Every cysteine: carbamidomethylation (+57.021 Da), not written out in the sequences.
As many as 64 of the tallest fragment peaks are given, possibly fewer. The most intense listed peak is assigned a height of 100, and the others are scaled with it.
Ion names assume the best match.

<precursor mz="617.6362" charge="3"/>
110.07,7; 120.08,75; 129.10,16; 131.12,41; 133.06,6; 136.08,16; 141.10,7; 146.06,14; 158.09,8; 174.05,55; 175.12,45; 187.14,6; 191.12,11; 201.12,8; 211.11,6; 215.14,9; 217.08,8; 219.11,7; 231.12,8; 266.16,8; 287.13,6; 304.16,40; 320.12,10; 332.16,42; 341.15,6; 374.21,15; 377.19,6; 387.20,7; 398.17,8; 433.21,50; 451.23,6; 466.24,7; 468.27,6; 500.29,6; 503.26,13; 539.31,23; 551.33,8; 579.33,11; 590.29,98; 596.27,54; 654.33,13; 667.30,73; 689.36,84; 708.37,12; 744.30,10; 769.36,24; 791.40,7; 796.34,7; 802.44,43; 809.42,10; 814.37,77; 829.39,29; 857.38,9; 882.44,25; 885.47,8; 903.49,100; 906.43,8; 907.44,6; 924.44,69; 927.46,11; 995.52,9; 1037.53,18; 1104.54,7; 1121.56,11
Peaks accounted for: imm(H) 110.07 | imm(F) 120.08 | imm(Y) 136.08 | y1-NH3 158.09 | y1 175.12 | internal FA-CO 191.12 | internal TD 217.08 | internal FA 219.11 | b2 266.16 | y2-NH3 287.13 | y2 304.16 | b3-H2O 377.19 | y3 433.21 | internal HEAI 451.23 | b4 466.24 | a5 551.33 | b5 579.33 | y4 596.27 | y5 667.30 | b6 708.37 | b7-H2O 791.40 | b7 809.42 | y6 814.37 | b8-H2O 906.43 | b8 924.44 | y7 927.46 | b9 1037.53
Plausible peptides: {"KHEAIETDIFAYEER": "confident, 99%"}
PTMs: none
Formula: C82H123N21O28
Theoretical neutral mass: 1849.8846 Da
Precursor mass error: +1.1 ppm
Matched intensity: 45%
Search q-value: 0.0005
Measured neutral mass: 1849.887 Da

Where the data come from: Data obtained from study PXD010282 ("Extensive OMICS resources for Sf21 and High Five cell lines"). Species listed for the study: Spodoptera frugiperda and Trichoplusia ni. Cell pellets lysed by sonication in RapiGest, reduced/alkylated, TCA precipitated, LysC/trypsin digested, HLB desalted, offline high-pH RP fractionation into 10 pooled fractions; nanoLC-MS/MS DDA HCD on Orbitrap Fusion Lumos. The sample: strain: Sf21; material: cells; extract: tryptic peptides, high pH reversed-phase prefractionated; method: MaxQuant Andromeda peak list, HCD FTMS. The enzyme used for digestion was trypsin. Fragments with a clear isotope pattern were recalculated as singly charged ions.